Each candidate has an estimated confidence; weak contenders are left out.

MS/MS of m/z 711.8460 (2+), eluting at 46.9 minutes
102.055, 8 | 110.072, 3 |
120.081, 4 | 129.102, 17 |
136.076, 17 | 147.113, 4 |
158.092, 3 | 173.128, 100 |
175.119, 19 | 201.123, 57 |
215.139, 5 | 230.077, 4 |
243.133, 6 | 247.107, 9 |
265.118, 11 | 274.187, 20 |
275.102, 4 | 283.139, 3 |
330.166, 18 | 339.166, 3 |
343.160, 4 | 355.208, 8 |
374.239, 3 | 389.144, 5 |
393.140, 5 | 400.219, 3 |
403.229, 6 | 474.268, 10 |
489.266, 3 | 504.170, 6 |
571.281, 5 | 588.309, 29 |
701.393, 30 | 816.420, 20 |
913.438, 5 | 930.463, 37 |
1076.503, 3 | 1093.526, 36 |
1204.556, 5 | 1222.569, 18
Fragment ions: y1 +R 175.119, y2 +V 274.187, y3 +E 403.229, y4 +A 474.268, y5 +N 588.309, y6 +I 701.393, y7 +D 816.420, y8 +N 930.463, y9 +Y 1093.526, y10 +E 1222.569, b2 +SL 201.123, b3 +E 330.166, y1-NH3 158.092, y5-NH3 571.281, y8-NH3 913.438, y9-NH3 1076.503, y10-H2O 1204.556, a2 173.128, int. LE-CO 215.139, int. ND 230.077, int. LE 243.133, int. NDI 343.160, int. YND 393.140, imm E 102.055, imm Y 136.076
Suggested sequence: SLEYNDINAEVR
Confidence in the match: 99%
PTMs: none | Chemical formula: C60H95N17O23 | Monoisotopic mass: 1421.6787 Da | Mass error: -0.9 ppm | Bonds covered: 10 of 11 | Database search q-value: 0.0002 | Protein match: FACT complex subunit Ssrp1 (Ssrp, Q05344) | Specificity: one end was not made by the enzyme

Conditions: Source organism: Drosophila melanogaster. Protease used: trypsin. MS instrument: Q Exactive | fragmentation: HCD.